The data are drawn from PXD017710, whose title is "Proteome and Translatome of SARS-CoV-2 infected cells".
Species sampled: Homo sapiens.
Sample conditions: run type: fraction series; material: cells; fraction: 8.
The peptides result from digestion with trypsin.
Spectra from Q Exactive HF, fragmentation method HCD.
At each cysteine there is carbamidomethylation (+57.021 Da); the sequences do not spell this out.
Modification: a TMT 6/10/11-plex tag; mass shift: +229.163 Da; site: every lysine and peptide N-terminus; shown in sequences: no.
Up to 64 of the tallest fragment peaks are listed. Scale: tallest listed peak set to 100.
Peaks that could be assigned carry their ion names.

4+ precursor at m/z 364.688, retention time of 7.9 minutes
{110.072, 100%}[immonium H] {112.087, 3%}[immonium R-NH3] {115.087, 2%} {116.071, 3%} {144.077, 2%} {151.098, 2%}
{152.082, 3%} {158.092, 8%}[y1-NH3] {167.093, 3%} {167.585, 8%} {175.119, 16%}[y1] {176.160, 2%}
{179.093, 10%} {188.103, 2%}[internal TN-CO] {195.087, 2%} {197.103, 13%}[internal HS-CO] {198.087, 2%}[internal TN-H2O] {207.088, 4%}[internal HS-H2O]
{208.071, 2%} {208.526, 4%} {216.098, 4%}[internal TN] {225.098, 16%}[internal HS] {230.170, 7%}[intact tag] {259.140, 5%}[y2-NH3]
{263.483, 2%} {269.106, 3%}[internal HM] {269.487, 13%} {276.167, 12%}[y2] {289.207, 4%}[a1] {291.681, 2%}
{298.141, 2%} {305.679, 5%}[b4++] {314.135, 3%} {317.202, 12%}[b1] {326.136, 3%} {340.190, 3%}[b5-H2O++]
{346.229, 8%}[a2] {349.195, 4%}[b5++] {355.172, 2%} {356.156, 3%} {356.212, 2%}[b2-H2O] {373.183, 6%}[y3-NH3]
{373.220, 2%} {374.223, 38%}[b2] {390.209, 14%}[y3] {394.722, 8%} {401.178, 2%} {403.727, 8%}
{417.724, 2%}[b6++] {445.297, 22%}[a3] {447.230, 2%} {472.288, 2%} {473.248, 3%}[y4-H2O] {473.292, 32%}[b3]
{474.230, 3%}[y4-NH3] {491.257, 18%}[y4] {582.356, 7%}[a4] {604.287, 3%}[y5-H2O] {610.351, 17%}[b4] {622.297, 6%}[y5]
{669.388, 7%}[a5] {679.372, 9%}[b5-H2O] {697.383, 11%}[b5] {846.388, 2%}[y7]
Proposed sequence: SGVHSHMTNTR
Confidence: near certain, 99%
Lower-ranked matches: none
Modified residues: only the fixed ones | Molecular formula: C56[13C]4H99N20[15N]O19S | Theoretical neutral mass: 1454.7251 Da | Share of listed intensity explained: 82% | Cleavages seen: 10 of 10 | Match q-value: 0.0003 | Measured neutral mass: 1454.723 Da | Order taken from the database: none